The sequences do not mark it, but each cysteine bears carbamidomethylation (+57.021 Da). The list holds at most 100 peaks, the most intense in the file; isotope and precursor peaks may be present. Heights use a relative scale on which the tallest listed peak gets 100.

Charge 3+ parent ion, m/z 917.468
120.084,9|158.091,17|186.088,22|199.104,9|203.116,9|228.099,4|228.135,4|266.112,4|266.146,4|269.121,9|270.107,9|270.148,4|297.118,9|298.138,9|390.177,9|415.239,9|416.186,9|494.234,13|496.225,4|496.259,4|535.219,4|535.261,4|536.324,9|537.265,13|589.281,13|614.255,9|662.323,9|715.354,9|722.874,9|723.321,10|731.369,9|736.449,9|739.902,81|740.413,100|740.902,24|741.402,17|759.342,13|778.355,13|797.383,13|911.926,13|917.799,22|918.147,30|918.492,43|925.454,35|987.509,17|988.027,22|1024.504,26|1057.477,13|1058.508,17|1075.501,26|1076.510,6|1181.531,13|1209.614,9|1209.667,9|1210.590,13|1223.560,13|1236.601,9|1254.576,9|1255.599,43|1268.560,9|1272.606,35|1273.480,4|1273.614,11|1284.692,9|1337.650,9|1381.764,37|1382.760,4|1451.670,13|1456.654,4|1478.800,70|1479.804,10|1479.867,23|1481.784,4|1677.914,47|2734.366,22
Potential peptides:
#1 ETKTESTPAEPTPPTSNVFSIFGGKK: 90%
Elemental formula: C122H192N30O42
Intensity explained: 31%
Bonds covered: 7 of 25
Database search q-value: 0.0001
Residues the ladder does not order: E1-E5, S6-T7, P8-T12, T15-F19, S20-I21, F22-K26
Peak identities: y(14)++ = 739.902, y(14)+ = 1478.800, y(13)+ = 1381.764, b(18)-H2O++ = 925.454, b(12)+ = 1272.606, y(19)++ = 987.509, b(7)-H2O+ = 759.342, b(5)+ = 589.281, b(10)-NH3+ = 1057.477, b(12)+ isotope = 1273.614, y(14)+ isotope = 1479.804, y(5)+ = 536.324, internal PAE = 298.138, y(7)+ = 736.449, b(12)-H2O+ = 1254.576, y(12)+ = 1284.692, y(13)+ isotope = 1382.760

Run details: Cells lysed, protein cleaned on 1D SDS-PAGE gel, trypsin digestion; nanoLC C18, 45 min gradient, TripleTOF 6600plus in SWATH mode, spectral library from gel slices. Sample conditions: organism: Schwanniomyces etchellsii; strain: CECT 11406; material: yeast cells. Enzyme: trypsin. Instrument used: TripleTOF 6600+.